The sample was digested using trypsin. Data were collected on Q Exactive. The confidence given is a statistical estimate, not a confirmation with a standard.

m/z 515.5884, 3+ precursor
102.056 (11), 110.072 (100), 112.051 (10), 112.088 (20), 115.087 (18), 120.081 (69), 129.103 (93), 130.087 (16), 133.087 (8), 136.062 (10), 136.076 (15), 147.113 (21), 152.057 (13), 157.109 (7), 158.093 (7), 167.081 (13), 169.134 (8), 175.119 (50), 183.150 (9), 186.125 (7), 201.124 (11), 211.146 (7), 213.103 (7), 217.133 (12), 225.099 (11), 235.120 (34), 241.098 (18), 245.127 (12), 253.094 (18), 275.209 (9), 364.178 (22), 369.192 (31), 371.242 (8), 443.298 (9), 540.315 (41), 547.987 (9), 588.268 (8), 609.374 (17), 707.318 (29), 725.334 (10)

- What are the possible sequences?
  HPFLDDLPS(ph)PAKK
Estimated probability: 99%

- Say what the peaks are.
  110.07 = H immonium | 129.10 = y1-18 | 120.08 = F immonium | 235.12 = b2 | 707.32 = b6-18 | 364.18 = b3-18 | 147.11 = y1 | 609.37 = y6-98 | 130.09 = y1-17 | 725.33 = b6 | 275.21 = y2 | 183.15 = internal-LP-28 | 443.30 = y4 | 588.27 = internal-PFLDD | 211.15 = internal-LP

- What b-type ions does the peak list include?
  b2 and b6.